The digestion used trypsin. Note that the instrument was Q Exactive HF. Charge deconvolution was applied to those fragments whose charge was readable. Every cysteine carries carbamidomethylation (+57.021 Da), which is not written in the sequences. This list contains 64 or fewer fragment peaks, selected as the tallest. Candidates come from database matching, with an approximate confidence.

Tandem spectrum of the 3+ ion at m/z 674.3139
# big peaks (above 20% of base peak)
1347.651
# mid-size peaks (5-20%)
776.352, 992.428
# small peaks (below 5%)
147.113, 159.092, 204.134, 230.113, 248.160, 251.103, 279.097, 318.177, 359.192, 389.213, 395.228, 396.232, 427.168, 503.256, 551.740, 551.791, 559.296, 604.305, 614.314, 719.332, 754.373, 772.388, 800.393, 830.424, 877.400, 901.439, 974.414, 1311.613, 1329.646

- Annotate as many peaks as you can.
  y1 +K (147.113), y2 +G (204.134), y3 +N (318.177), y4 +A (389.213), y5 +N (503.256), y6 +T (604.305), y7 +D (719.332), y8 +G (776.352), y9 +T (877.400), y10 +D (992.428), b3 +KTE (359.192), b6 +PSA (614.314), b7 +W (800.393), b8 +T (901.439), y10-H2O (974.414), y11-H2O 2+ (551.740), W immonium (159.092)

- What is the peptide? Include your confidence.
  1. KTEPSAWTQDTGDTNANGK: almost certain

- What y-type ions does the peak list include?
  y1, y2, y3, y4, y5, y6, y7, y8, y9 and y10.